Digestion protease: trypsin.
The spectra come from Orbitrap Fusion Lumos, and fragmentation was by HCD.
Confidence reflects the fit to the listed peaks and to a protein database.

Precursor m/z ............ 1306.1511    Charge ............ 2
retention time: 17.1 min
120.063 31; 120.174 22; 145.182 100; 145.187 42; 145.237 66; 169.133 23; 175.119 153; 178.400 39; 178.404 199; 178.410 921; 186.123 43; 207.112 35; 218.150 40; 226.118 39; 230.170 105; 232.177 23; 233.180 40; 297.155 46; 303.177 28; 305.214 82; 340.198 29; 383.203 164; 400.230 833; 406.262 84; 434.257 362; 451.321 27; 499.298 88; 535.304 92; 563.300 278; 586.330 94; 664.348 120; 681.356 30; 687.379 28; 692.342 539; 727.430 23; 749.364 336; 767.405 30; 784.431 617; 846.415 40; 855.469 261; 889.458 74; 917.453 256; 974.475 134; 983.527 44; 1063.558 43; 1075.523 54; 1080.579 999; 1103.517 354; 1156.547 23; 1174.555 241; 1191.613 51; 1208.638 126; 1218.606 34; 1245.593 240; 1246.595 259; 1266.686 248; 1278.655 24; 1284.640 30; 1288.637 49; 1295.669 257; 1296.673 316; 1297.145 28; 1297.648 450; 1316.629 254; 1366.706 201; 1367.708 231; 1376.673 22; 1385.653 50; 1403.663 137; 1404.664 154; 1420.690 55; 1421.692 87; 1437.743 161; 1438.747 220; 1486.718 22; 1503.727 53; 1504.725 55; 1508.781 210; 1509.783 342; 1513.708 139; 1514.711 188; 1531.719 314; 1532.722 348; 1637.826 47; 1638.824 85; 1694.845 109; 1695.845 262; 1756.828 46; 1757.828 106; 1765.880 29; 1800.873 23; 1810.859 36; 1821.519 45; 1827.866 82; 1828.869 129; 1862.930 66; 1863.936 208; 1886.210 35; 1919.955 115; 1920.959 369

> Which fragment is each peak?
175.12 y1, 226.12 int QP, 297.16 int PQA, 303.18 y3, 305.21 tag ion, 383.20 y4-NH3, 400.23 y4, 406.26 a1, 434.26 b1, 499.30 y5, 535.30 a2, 563.30 b2, 586.33 y6, 664.35 a3, 687.38 y7, 692.34 b3, 749.36 b4, 767.41 y8-NH3, 784.43 y8, 846.42 b5, 855.47 y9, 889.46 a6, 917.45 b6, 974.48 b7, 983.53 y10, 1063.56 y11-NH3, 1075.52 a8, 1080.58 y11, 1103.52 b8, 1156.55 b9-H2O, 1174.56 b9, 1191.61 y12-NH3, 1208.64 y12, 1245.59 b10, 1246.60 b10+i, 1288.64 a11, 1295.67 y13, 1296.67 y13+i, 1297.15 parent-H2O^2, 1316.63 b11, 1366.71 y14, 1367.71 y14+i, 1385.65 b12-H2O, 1403.66 b12, 1404.66 b12+i, 1437.74 y15, 1438.75 y15+i, 1503.73 a13, 1504.73 a13+i, 1508.78 y16, 1509.78 y16+i, 1513.71 b13-H2O, 1514.71 b13-H2O+i, 1531.72 b13, 1532.72 b13+i, 1637.83 y17, 1638.82 y17+i, 1694.85 y18, 1756.83 b15, 1765.88 y19, 1827.87 b16, 1828.87 b16+i, 1862.93 y20, 1919.96 y21

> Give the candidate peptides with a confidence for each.
[TMTpro]-EEEGPAGEAAASQPQAPTSVPGAR
Estimated confidence: 0.99

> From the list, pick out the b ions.
b1, b2, b3, b4, b5, b6, b7, b8, b9, b10, b11, b12, b13, b15 and b16.

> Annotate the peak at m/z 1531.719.
m/z 1531.719 is b13: the first 13 residues (EEEGPAGEAAASQ), charge 1+.

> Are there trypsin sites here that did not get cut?
The peptide contains none.